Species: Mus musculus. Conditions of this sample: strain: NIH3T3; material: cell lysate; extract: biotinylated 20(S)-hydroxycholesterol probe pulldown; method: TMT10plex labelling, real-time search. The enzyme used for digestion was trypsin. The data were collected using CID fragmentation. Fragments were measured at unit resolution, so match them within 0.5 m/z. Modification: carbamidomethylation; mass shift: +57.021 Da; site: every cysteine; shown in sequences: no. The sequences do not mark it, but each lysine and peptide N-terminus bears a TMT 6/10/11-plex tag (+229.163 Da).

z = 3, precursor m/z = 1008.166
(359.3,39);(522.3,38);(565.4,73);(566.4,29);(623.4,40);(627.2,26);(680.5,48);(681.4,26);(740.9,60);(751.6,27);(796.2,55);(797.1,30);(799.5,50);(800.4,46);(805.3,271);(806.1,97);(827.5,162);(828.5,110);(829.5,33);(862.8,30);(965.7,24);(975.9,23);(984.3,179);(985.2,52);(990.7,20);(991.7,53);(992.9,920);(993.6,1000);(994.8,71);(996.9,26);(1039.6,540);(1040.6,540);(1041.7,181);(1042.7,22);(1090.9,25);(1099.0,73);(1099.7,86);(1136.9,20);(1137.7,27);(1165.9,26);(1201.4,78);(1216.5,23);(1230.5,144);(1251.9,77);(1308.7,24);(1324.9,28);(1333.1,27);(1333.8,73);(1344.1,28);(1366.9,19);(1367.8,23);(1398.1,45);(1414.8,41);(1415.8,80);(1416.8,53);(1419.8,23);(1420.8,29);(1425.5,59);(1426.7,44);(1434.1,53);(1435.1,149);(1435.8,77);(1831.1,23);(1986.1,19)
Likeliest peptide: EYTGFPDPYDELNSGKGEGVAYR
Confidence in the match: 0.99
Close rivals: -
Mods: only the fixed ones | Theoretical neutral mass: 3021.4762 Da | Matched intensity: 41% | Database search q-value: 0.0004 | From protein: Myoferlin (Myof, Q69ZN7) | Taxon: Mus musculus | Order not shown by the fragments: P6-D7, P8-Y9, E11-L12, S14-K16, G17-E18, G19-R23
Peak labels:
(359.3,39) (b1);(522.3,38) (b2);(565.4,73) (y5);(566.4,29) (y5 M+1);(623.4,40) (b3);(627.2,26) (y10 2+);(680.5,48) (b4);(681.4,26) (b4 M+1);(740.9,60) (n/a);(751.6,27) (y7);(796.2,55) (y13-H2O 2+);(797.1,30) (n/a);(799.5,50) (a5);(800.4,46) (n/a);(805.3,271) (y13 2+);(806.1,97) (n/a);(827.5,162) (b5);(828.5,110) (b5 M+1);(829.5,33) (n/a);(862.8,30) (y14 2+);(965.7,24) (n/a);(975.9,23) (n/a);(984.3,179) (n/a);(985.2,52) (n/a);(990.7,20) (n/a);(991.7,53) (n/a);(992.9,920) (y16 2+);(993.6,1000) (n/a);(994.8,71) (n/a);(996.9,26) (n/a);(1039.6,540) (b7);(1040.6,540) (n/a);(1041.7,181) (n/a);(1042.7,22) (n/a);(1090.9,25) (n/a);(1099.0,73) (n/a);(1099.7,86) (n/a);(1136.9,20) (n/a);(1137.7,27) (n/a);(1165.9,26) (n/a);(1201.4,78) (n/a);(1216.5,23) (n/a);(1230.5,144) (n/a);(1251.9,77) (n/a);(1308.7,24) (n/a);(1324.9,28) (n/a);(1333.1,27) (n/a);(1333.8,73) (n/a);(1344.1,28) (n/a);(1366.9,19) (y11);(1367.8,23) (n/a);(1398.1,45) (n/a);(1414.8,41) (b10);(1415.8,80) (b22-H2O 2+);(1416.8,53) (n/a);(1419.8,23) (n/a);(1420.8,29) (n/a);(1425.5,59) (n/a);(1426.7,44) (n/a);(1434.1,53) (n/a);(1435.1,149) (n/a);(1435.8,77) (n/a);(1831.1,23) (n/a);(1986.1,19) (n/a)